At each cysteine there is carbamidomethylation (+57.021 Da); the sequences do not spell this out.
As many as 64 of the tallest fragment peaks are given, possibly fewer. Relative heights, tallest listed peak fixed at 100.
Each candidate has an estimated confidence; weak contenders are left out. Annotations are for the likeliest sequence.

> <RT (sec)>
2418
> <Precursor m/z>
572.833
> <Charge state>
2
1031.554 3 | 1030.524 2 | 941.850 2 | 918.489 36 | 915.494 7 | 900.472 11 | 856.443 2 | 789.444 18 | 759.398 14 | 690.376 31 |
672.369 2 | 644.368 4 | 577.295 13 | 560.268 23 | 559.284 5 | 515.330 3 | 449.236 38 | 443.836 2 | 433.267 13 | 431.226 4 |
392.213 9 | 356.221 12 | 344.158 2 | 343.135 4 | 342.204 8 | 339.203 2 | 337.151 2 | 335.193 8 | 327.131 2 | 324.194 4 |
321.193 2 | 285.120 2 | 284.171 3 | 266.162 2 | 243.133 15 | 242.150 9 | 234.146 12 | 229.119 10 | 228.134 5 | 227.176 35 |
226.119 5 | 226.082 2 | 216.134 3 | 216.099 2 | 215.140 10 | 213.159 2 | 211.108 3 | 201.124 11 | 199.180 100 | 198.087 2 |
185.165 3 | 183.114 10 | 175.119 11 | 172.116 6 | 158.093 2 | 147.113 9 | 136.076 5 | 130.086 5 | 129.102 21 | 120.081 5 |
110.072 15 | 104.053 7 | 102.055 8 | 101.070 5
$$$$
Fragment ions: y1 = 147.11 | y2 = 234.15 | y3 = 335.19 | y4 = 392.21 | y5 = 449.24 | y6 = 577.30 | y7 = 690.38 | y8 = 789.44 | y9 = 918.49 | b2 = 227.18 | b3 = 356.22 | y1-H2O = 129.10 | y1-NH3 = 130.09 | y2-H2O = 216.13 | y5-H2O = 431.23 | y6-H2O = 559.28 | y6-NH3 = 560.27 | y7-H2O = 672.37 | y9-H2O = 900.47 | a2 = 199.18 | int. VL-CO = 185.17 | int. GGT-H2O = 198.09 | int. EV-CO = 201.12 | int. EV-H2O = 211.11 | int. VL = 213.16 | int. IE-CO = 215.14 | int. GGT = 216.10 | int. EV = 229.12 | int. LQ = 242.15 | int. IE = 243.13 | int. IEV-H2O = 324.19 | int. IEV = 342.20 | int. QGGT = 344.16 | Imm-Q = 101.07 | Imm-E = 102.06
Best match: IIEVLQGGTSK
Confidence: 99%
Elemental formula: C50H89N13O17; Calculated mass: 1143.6499 Da; Explained intensity: 77%; Order taken from the database: none

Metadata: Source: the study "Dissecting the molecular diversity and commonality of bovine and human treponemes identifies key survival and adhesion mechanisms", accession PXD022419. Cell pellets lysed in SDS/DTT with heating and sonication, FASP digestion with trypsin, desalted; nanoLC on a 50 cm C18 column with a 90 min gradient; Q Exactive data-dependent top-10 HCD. Conditions of this sample: material: cell pellet. The sample was digested using trypsin. Measurements were performed with Q Exactive as the instrument.